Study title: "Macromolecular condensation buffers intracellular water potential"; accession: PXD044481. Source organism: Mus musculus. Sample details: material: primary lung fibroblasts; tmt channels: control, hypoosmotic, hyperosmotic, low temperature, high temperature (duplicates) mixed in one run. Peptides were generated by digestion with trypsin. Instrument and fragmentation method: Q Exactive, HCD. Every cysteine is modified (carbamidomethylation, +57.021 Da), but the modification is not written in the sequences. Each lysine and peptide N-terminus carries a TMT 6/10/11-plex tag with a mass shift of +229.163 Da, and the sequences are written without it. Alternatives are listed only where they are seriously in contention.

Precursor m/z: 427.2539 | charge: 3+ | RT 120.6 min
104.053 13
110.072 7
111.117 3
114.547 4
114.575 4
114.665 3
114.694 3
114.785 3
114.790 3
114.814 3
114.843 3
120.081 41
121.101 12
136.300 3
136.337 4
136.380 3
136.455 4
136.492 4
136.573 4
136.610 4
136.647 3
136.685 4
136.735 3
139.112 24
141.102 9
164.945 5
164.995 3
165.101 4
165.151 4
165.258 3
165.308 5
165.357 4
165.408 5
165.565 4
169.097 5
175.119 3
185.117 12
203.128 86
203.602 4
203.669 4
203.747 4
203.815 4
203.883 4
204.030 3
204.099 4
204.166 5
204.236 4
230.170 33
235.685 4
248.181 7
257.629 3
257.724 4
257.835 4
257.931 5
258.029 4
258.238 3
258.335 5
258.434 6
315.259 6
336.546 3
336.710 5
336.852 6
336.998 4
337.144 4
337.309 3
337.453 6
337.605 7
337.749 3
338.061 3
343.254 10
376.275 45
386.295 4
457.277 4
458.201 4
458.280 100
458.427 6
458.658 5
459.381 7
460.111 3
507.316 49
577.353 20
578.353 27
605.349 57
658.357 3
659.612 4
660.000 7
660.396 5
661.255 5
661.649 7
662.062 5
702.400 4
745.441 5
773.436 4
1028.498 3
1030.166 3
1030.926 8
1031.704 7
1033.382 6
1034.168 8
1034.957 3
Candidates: {"LDFPAMK": "98%"}
PTMs: only the fixed ones | Formula: C54[13C]8H100N10[15N]2O14S | Monoisotopic mass: 1278.7412 Da | Precursor mass error: -1.0 ppm | Explained intensity: 47% | Cleavages seen: 6 of 6 | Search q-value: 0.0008 | Protein match: Lactoylglutathione lyase (Glo1, Q9CPU0) | Residues: 61-67 | Protein's organism: Mus musculus
Peak labels: 458.280 [b2]; 605.349 [b3]; 507.316 [y2]; 376.275 [y1]; 120.081 [F immonium]; 230.170 [intact tag]; 578.353 [y3]; 577.353 [a3]; 104.053 [M immonium]; 343.254 [b1]; 141.102 [int(PA-CO)]; 315.259 [a1]; 169.097 [int(PA)]; 745.441 [a5]; 702.400 [b4]; 773.436 [b5]